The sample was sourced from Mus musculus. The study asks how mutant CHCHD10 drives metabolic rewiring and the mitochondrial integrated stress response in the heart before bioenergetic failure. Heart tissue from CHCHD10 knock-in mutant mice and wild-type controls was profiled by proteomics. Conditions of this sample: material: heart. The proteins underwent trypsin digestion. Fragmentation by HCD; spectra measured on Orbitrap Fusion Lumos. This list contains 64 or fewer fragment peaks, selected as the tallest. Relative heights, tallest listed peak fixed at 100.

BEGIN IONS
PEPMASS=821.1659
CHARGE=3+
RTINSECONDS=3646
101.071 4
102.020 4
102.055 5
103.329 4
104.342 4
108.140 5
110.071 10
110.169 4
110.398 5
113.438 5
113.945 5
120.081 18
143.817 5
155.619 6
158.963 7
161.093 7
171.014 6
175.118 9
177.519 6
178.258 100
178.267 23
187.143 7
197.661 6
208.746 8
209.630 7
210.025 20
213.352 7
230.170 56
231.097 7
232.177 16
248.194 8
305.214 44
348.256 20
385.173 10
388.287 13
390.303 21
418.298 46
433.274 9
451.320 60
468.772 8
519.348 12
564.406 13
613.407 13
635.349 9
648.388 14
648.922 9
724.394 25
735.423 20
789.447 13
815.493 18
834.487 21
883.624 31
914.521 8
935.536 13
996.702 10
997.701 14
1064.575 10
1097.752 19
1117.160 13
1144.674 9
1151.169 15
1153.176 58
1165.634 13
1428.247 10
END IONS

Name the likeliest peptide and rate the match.
(tmtpro)-ITESVTETAQTIK(tmtpro)K(tmtpro)
Probability correct: 99%

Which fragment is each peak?
immonium Q 101.071, immonium E 102.055, whole tag 305.214, a(1) 390.303, b(1) 418.298, y(1) 451.320, b(2) 519.348, y(5)²⁺ 613.407, b(3) 648.388, y(6)²⁺ 648.922, b(4) 735.423, p-NH3³⁺ 815.493, b(5) 834.487, y(2) 883.624, b(6) 935.536, y(3) 996.702, b(7) 1064.575, y(4) 1097.752, b(8) 1165.634

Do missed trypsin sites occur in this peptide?
1 (after K13).

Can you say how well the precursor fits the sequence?
The error is +5.6 ppm, given a calculated m/z of 821.1613.